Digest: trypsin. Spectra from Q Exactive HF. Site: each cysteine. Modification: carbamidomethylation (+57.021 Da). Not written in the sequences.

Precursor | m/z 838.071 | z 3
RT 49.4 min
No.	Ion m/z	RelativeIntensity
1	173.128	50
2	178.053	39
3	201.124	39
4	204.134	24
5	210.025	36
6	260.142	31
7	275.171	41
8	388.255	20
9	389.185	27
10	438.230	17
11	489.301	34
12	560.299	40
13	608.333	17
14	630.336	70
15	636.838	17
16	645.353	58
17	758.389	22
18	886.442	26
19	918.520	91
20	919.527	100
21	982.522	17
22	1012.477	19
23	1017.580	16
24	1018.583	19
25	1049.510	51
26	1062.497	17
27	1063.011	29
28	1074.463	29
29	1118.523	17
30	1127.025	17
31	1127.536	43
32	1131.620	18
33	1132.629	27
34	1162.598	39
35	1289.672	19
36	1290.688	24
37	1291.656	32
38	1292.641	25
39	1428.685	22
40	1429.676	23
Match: MKETSSTFTAHEIYQQPATWR (prob. 0.90)
Calculated monoisotopic mass: 2511.1853 Da | Share of listed intensity explained: 32% | Bond coverage: 9 of 20 | Order not fixed by the main ion series: M1-K2, T4-A10, P17-R21
Fragment annotation:
630.336	y5
1049.510	y8
1127.536	y19(2+) 13C
1162.598	y9
1291.656	y10
260.142	b2
389.185	b3
886.442	y7
758.389	y6
1428.685	y11
1062.497	y18(2+)
1127.025	y19(2+)
1118.523	y19-NH3(2+)